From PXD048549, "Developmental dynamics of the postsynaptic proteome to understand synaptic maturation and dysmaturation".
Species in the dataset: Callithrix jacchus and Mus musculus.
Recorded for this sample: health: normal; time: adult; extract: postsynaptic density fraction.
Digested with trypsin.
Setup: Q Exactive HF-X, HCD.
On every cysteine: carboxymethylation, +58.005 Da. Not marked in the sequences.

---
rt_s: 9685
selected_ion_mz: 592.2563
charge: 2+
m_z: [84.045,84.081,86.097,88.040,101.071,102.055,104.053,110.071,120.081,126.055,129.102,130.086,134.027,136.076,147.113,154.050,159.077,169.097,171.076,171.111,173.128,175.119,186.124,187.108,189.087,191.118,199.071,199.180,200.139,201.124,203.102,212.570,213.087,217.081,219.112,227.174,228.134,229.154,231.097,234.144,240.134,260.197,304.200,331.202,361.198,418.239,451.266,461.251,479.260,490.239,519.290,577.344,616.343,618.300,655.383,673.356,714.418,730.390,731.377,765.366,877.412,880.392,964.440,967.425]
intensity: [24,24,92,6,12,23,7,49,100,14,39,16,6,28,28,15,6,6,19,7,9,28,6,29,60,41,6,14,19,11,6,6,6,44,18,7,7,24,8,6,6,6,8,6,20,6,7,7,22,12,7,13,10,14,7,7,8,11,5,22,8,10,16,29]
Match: SESDFQEWR
ID confidence: 99%
Alternatives: none found
Mods: none
Chemical formula: C51H70N14O19
Precursor error: +3.3 ppm
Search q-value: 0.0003
Specificity: one end was not made by the enzyme
Fragment matches:
- imm. F, 120.08
- a2, 189.09
- b2, 217.08
- y7, 967.43
- y1, 175.12
- imm. E-18, 84.05
- imm. E, 102.06
- y5, 765.37
- y2, 361.20
- y4, 618.30
- y3, 490.24
- imm. Q, 101.07
- y6, 880.39
- b2-18, 199.07
- imm. D, 88.04